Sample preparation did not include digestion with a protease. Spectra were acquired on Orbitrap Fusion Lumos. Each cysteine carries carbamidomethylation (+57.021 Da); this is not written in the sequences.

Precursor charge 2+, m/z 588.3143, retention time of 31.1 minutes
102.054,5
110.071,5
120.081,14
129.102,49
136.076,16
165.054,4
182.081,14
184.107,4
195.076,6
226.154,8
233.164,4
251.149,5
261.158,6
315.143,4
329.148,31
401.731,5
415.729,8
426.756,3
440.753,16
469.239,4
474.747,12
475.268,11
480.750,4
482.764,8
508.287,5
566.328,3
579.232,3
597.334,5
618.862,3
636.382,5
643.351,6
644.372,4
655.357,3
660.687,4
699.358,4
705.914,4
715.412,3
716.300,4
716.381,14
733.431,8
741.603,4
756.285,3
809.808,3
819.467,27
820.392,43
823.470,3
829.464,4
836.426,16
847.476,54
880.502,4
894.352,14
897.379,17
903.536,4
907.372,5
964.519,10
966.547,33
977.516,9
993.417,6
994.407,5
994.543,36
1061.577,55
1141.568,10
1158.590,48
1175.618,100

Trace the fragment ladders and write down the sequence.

The precursor at m/z 588.3143, charge 2+, has a neutral mass of 1174.614 Da.

y ions: C-terminus first, starting mass water plus a proton (19.018):
y1 182.081: +163.063 = Y
y2 329.148: +147.067 = F
y 836.426: +507.278 = a gap, left open
y 964.519: +128.093 = K
y 1061.577: +97.058 = P
Taking the last y ion from MH+ leaves 114.04 = N

b fragments, read from the N-terminus, starting with one proton (1.007):
b 469.239: +468.232 = a gap, left open
b 597.334: +128.095 = K
b 847.476: +250.142 = a gap that may be H + L/I (this step gives no order)
b 994.543: +147.067 = F
Delta (MH+ - H2O - last b): 163.07 = Y

Across the two ladders, b 469.239 to the complement of y 836.426: 129.04 = E

Putting the steps together: NPKEK[gap 250.142]FY. This is not a full sequence.

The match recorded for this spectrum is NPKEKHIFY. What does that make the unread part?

HI accounts for the 250.142 gap (calc. 250.143).
The whole peptide comes to 1174.613 Da, against 1174.614 measured.

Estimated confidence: 0.99
Labelled peaks: 102.054 is imm. E | 110.071 is imm. H | 120.081 is imm. F | 136.076 is imm. Y | 182.081 is y1 | 184.107 is a2 | 195.076 is b2-NH3 | 329.148 is y2 | 415.729 is b7-NH3^2+ | 469.239 is b4 | 482.764 is y7^2+ | 508.287 is EKHI internal | 597.334 is b5 | 716.381 is b6-H2O | 733.431 is PKEKHI internal | 829.464 is b7-H2O | 836.426 is y6 | 847.476 is b7 | 964.519 is y7 | 966.547 is a8 | 977.516 is b8-NH3 | 994.543 is b8 | 1061.577 is y8 | 1175.618 is prec